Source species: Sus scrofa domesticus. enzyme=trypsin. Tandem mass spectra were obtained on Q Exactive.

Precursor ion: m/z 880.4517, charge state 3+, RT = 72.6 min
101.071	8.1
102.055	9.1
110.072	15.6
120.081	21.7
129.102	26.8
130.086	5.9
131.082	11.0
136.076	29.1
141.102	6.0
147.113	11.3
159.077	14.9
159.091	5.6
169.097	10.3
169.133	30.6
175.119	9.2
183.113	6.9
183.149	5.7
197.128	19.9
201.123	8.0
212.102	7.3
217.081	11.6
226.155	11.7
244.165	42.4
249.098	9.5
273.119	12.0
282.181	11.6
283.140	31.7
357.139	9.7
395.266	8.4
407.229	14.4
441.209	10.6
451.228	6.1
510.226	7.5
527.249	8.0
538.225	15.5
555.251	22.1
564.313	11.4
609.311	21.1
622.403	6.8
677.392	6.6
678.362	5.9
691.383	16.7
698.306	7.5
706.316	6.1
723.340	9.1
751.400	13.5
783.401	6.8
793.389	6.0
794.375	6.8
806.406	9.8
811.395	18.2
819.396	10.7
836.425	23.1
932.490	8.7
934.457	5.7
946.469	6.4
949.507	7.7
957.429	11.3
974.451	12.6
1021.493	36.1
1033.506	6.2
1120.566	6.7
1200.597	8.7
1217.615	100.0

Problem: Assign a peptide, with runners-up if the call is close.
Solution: SANPANPAILSEASVPVSQDGNLYPK - very strong, 99%

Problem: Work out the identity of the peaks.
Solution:
- 101.071: imm(Q)
- 102.055: imm(E)
- 129.102: y1-H2O
- 130.086: y1-NH3
- 131.082: a2
- 136.076: imm(Y)
- 141.102: internal PA-CO
- 147.113: y1
- 159.077: b2
- 169.097: internal PA
- 169.133: internal VP-CO
- 183.113: internal LS-H2O
- 197.128: internal VP
- 201.123: internal LS
- 212.102: internal NP
- 217.081: internal SE
- 226.155: y2-H2O
- 244.165: y2
- 273.119: b3
- 282.181: internal PAI
- 283.140: internal ANP
- 395.266: internal PAIL
- 407.229: y3
- 441.209: b5
- 451.228: internal PANPA
- 527.249: internal PVSQD
- 538.225: b6-NH3
- 555.251: b6
- 564.313: internal PANPAI
- 609.311: y11^2
- 691.383: y6
- 706.316: b8-NH3
- 723.340: b8
- 793.389: y15-H2O^2
- 806.406: y7
- 819.396: b9-NH3
- 836.425: b9
- 932.490: b10-NH3
- 934.457: y8
- 949.507: b10
- 1021.493: y9
- 1120.566: y10
- 1200.597: y11-NH3
- 1217.615: y11

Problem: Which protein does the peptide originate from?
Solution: Syndecan binding protein (SDCBP, A0A8D1PT18), residues 86 to 111.